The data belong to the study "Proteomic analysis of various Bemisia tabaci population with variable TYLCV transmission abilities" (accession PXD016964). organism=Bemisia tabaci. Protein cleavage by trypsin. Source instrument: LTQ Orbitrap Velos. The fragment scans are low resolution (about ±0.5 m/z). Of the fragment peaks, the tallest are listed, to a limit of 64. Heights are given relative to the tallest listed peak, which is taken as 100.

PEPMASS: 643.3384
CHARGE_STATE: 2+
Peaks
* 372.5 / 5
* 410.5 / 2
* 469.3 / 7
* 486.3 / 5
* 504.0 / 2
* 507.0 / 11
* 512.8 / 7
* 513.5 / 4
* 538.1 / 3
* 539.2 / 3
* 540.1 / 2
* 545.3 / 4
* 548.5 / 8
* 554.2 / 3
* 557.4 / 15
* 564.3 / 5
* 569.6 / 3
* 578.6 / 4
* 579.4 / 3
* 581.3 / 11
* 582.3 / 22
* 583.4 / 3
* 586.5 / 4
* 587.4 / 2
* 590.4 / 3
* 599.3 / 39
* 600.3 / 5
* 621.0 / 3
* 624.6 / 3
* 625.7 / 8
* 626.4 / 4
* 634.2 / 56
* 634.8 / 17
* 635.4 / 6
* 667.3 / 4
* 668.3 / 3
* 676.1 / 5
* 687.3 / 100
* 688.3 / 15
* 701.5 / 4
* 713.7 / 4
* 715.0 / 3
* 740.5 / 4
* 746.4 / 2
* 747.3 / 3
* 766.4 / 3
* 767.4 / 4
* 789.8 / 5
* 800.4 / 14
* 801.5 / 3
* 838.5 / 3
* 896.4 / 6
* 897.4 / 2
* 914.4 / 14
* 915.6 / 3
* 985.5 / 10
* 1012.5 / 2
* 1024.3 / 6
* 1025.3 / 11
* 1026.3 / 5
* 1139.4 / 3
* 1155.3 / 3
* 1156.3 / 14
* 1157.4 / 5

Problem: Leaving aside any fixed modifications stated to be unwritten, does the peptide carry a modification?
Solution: None.

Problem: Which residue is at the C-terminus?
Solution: Lysine [K].

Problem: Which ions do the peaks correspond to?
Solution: 486.3 -> b5 | 557.4 -> y10++ | 581.3 -> b6-H2O | 582.3 -> b6-NH3 | 583.4 -> b6-NH3 M+1 | 590.4 -> y5 | 599.3 -> b6 | 600.3 -> b6 M+1 | 634.2 -> p-H2O++ | 687.3 -> y6 | 688.3 -> y6 M+1 | 800.4 -> y7 | 801.5 -> y7 M+1 | 896.4 -> y8-H2O | 914.4 -> y8 | 915.6 -> y8 M+1 | 985.5 -> y9

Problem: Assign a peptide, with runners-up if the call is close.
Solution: ATQANIPDTNLK
Confidence: 99%

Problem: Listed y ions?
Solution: y5, y6, y7, y8, y9 and y10.